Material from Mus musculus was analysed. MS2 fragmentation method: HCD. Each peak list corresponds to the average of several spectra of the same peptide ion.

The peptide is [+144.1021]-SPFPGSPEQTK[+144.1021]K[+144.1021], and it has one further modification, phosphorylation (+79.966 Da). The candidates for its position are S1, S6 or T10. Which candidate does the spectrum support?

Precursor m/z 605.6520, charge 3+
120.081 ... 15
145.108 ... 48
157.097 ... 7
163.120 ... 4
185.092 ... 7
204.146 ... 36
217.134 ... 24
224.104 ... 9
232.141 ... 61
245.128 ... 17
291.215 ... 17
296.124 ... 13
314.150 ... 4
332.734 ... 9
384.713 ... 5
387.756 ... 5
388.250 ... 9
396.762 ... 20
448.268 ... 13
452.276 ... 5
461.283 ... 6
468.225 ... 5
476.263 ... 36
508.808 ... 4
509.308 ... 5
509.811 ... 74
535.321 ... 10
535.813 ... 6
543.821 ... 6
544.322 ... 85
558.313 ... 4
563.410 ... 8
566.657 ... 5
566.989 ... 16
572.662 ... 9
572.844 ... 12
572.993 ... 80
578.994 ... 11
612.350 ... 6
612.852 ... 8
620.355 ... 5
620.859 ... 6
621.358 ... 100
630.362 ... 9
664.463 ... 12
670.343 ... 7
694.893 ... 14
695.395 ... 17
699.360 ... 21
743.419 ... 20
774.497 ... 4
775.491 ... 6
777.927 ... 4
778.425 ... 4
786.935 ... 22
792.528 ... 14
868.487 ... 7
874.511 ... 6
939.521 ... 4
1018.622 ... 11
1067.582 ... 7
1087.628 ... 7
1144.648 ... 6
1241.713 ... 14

It is S6, and not T10, that fits y4^2+ at 396.762, y6^2+ at 509.811 and y4 at 792.528. A fit to b1 at 232.141, b3 at 476.263 and y9^2+ at 670.343 is obtained with S6 and not with S1. Position of the modification: S6. Written out: [+144.1021]-SPFPGS[+79.9663]PEQTK[+144.1021]K[+144.1021].

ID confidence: secure, 99%
Annotation: 120.081 (imm(F)); 145.108 (whole tag); 204.146 (a1); 217.134 (internal-PF-CO); 232.141 (b1); 245.128 (internal-PF); 291.215 (y1); 332.734 (y3^2+); 387.756 (y4-H2O^2+); 388.250 (y4-NH3^2+); 396.762 (y4^2+); 448.268 (a3); 452.276 (y5-H2O^2+); 461.283 (y5^2+); 476.263 (b3); 509.811 (y6^2+); 544.322 (y7-H3PO4^2+); 563.410 (y2); 572.844 (y8-H3PO4^2+); 572.993 (precursor-H3PO4^3+); 621.358 (y9-H3PO4^2+); 664.463 (y3); 670.343 (y9^2+); 694.893 (y10-H3PO4^2+); 695.395 (y10-H3PO4^2+ isotope); 699.360 (b6-H3PO4); 743.419 (y11-H3PO4^2+); 774.497 (y4-H2O); 775.491 (y4-NH3); 792.528 (y4); 1018.622 (y6); 1087.628 (y7-H3PO4); 1144.648 (y8-H3PO4); 1241.713 (y9-H3PO4)